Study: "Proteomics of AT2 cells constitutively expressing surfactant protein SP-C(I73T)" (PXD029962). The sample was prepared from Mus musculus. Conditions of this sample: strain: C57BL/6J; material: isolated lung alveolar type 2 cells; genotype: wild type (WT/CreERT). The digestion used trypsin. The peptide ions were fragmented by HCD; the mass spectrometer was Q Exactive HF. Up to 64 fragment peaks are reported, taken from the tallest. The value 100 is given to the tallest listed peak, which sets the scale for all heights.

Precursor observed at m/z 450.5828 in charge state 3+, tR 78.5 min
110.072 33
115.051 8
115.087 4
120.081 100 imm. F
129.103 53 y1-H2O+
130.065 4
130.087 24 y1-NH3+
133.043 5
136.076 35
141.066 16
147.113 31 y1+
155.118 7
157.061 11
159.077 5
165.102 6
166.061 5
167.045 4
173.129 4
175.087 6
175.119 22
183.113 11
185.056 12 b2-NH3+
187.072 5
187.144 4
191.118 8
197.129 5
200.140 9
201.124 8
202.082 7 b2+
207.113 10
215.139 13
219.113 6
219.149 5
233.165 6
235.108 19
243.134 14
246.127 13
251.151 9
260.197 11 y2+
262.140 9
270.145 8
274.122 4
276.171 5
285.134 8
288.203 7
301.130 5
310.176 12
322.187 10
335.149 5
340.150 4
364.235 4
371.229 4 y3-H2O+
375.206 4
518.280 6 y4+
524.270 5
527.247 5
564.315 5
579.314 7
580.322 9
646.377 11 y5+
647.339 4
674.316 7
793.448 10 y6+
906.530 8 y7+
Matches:
1) SNLELFKEELK	near certain
Modified residues: none | Precursor mass error: +2.0 ppm | Matched intensity: 38% | Protein match: U2 snRNP-associated SURP motif-containing protein (U2surp, Q6NV83) | Species: Mus musculus | Neutral mass: 1348.727 Da | Residues whose order the peaks leave open: S1-N2, L3-E4